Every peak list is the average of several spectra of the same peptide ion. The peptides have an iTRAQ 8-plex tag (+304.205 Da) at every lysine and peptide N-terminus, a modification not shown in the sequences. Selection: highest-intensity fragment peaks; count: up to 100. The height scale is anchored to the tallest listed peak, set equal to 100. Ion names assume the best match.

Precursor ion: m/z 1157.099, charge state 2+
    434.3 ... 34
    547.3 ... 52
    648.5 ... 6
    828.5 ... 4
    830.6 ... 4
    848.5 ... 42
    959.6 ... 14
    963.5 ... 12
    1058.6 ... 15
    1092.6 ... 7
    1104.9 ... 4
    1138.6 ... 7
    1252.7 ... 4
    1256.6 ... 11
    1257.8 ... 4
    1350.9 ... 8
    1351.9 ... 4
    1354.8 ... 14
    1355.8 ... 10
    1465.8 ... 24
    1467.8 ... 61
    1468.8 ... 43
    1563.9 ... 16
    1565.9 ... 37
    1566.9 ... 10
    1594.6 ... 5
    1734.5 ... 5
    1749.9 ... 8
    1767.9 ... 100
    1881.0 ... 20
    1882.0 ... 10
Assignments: 1467.8 y12+, 547.3 b2+, 1468.8 y12+ isotope, 848.5 y7+, 1565.9 y13-NH3+, 434.3 b1+, 1465.8 b10+, 1058.6 b7+, 959.6 b6+, 1354.8 y11+, 963.5 y8+, 1566.9 y13-NH3+ isotope, 1355.8 y11+ isotope, 1350.9 b9+, 1749.9 y15-NH3+, 1092.6 y9+, 830.6 y7-H2O+, 828.5 b5-H2O+, 1351.9 b9+ isotope
Candidates, best first:
1. EIPSDIVYEDENVLAFR: 99%
Monoisotopic mass: 2312.1843 Da
Intensity explained: 68%

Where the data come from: The material is from Arabidopsis thaliana. Fragmentation: CID. The fragment scans are low resolution (about ±0.5 m/z).